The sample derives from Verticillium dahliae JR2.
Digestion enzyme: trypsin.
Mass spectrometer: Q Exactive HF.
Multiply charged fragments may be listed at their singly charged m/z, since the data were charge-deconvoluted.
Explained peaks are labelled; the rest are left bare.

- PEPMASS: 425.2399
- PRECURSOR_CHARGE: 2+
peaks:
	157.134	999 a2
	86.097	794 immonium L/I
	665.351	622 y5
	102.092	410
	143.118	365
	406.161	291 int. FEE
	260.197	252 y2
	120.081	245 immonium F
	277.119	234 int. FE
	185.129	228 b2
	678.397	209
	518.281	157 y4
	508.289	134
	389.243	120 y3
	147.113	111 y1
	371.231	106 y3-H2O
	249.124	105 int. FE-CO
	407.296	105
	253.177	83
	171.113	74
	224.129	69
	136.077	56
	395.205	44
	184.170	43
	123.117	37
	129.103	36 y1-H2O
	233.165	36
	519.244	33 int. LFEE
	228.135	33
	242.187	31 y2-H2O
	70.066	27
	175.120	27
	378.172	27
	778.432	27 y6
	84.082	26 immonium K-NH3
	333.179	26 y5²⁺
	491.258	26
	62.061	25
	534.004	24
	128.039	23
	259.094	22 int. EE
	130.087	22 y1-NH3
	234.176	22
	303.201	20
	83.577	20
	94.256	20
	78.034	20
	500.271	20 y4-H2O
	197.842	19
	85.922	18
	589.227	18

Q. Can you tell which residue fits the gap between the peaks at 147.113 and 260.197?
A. The step is 113.084; leucine or isoleucine (L/I) has residue mass 113.084 and matches it.

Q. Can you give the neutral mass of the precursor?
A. Neutral mass = 2 × (m/z − 1.00728) = 848.465 Da.

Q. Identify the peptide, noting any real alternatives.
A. ALFEELK
Confidence: very high

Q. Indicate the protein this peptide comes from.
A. Adenosine 5'-monophosphoramidase HNT1 (BJF96_g9035, A0A2J8F976), residues 127 to 133.

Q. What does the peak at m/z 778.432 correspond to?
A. It is y6 at m/z 778.432: the last 6 residues (LFEELK), charge 1+.

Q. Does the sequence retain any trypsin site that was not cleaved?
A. None were missed.